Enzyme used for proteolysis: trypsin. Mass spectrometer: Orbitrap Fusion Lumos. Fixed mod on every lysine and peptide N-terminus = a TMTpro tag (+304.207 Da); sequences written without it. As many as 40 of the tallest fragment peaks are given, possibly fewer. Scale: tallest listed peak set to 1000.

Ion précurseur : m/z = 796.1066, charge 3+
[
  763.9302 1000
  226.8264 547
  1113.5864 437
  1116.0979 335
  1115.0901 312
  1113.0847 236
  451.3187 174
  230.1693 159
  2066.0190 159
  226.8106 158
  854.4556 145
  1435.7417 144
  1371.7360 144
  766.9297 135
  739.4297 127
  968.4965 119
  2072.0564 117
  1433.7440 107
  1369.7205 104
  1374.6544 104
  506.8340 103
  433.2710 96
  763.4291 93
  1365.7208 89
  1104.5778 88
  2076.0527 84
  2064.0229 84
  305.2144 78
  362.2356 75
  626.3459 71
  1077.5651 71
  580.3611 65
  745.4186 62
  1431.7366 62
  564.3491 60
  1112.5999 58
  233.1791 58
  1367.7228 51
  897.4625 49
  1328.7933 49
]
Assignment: GYTIN(+0.98)NYQDKEK (prob. 99%)
Modifications: deamidation on N5
Formula: C88[13C]21H171N19[15N]6O33
Calculated monoisotopic mass: 2385.2998 Da
Precursor mass error: -0.8 ppm
Intensity explained: 20%
Bond coverage: 9 of 11
Source protein: Membrane protein insertase YidC (yidC, Q6MGL3)
Protein's organism: Bdellovibrio bacteriovorus
Observed mass: 2385.298 Da
Residues whose order the peaks leave open: Y2-T3, Y7-Q8
Annotation: 451.32 (y1), 580.36 (y2), 506.83 (y3(2+)), 564.35 (y4(2+)), 766.93 (y7(2+)), 362.24 (b1), 626.35 (b3), 739.43 (b4), 854.46 (b5), 968.50 (b6), 1374.65 (b9), 305.21 (whole tag)